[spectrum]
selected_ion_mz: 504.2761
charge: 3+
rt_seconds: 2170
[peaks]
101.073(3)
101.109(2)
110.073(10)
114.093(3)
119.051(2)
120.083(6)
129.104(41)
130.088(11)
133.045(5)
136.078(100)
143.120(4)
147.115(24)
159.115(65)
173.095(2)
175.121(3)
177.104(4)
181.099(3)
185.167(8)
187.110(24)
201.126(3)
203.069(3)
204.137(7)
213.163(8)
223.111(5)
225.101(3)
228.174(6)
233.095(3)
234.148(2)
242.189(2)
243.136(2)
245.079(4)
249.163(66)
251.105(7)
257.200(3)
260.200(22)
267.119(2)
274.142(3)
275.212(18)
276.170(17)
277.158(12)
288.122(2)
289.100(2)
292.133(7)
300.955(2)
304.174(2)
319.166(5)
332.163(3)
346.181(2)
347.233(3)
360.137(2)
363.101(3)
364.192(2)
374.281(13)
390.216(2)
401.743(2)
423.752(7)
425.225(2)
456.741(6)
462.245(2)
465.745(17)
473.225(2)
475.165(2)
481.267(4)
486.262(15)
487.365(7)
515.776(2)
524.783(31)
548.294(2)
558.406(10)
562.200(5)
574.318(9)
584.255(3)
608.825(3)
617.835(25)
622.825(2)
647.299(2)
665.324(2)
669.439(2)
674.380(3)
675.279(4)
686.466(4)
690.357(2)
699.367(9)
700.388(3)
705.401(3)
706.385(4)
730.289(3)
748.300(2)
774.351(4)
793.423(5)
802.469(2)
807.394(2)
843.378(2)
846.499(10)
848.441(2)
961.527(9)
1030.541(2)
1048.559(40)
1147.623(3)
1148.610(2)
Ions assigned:
  101.07 imm Q
  101.11 imm K
  129.10 y1-H2O
  130.09 y1-NH3
  133.05 imm C(cam)
  136.08 imm Y
  147.12 y1
  159.12 int(SV-CO)
  185.17 int(IV-CO)
  187.11 int(SV)
  203.07 int(SD)
  213.16 int(IV)
  223.11 int(YS-CO)
  228.17 int(VK)
  233.10 int(YS-H2O)
  249.16 a2
  251.11 int(YS)
  257.20 y2-H2O
  274.14 int(SVS)
  275.21 y2
  277.16 b2
  289.10 int(C[Carbamidomethyl]Q)
  346.18 b3-H2O
  360.14 int(C[Carbamidomethyl]QA)
  363.10 int(SDC[Carbamidomethyl])
  364.19 b3
  374.28 y3
  423.75 y7++
  473.23 int(C[Carbamidomethyl]QAI)
  475.17 int(DC[Carbamidomethyl]QA)
  481.27 y8++
  487.37 y4
  515.78 y9-H2O++
  524.78 y9++
  558.41 y5
  574.32 y10++
  608.83 y11-H2O++
  617.84 y11++
  665.32 b6
  669.44 y6-NH3
  686.47 y6
  690.36 y12-H2O++
  699.37 y12++
  846.50 y7
  961.53 y8
  1030.54 y9-H2O
  1048.56 y9
  1147.62 y10
Best match: LYSVSDC[Carbamidomethyl]QAIVKK, 0.99
Error: +13.5 ppm
Share of listed intensity explained: 74%
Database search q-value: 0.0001

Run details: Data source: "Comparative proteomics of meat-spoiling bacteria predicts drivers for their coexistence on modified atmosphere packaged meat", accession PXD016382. Experimental condition: material: bacterial cells; medium: meat simulation medium; time: exponential growth phase. The digesting enzyme was trypsin. Instrument: Q Exactive HF-X; fragmentation: HCD.